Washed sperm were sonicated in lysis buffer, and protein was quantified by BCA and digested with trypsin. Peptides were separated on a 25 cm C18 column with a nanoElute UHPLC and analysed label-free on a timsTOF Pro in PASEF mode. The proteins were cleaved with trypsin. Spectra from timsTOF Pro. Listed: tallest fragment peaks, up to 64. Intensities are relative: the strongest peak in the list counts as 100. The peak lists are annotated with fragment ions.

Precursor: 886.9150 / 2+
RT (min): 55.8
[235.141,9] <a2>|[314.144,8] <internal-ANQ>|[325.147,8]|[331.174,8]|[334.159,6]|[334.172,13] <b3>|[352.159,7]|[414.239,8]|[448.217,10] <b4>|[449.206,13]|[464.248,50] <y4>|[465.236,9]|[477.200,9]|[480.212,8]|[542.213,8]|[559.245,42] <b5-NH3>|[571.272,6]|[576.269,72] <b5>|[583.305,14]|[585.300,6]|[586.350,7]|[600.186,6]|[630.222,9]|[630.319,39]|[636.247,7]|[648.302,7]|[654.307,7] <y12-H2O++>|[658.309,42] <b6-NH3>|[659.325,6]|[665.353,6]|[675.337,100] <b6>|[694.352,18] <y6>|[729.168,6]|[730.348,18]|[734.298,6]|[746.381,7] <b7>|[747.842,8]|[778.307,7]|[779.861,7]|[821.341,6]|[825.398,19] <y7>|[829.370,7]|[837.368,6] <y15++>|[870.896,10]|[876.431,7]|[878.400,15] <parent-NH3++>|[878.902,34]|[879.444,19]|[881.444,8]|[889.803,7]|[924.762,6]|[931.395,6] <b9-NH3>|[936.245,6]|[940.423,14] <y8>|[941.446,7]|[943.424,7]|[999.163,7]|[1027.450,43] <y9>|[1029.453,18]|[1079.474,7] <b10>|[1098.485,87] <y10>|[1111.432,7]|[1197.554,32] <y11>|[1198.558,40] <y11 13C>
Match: VYANQVASDMMVSVMK (confidence 99%)
Molecular formula: C75H125N19O24S3; Theoretical neutral mass: 1771.8307 Da; Explained intensity: 62%; Bond coverage: 10 of 15; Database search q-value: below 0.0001; Neutral mass: 1771.815 Da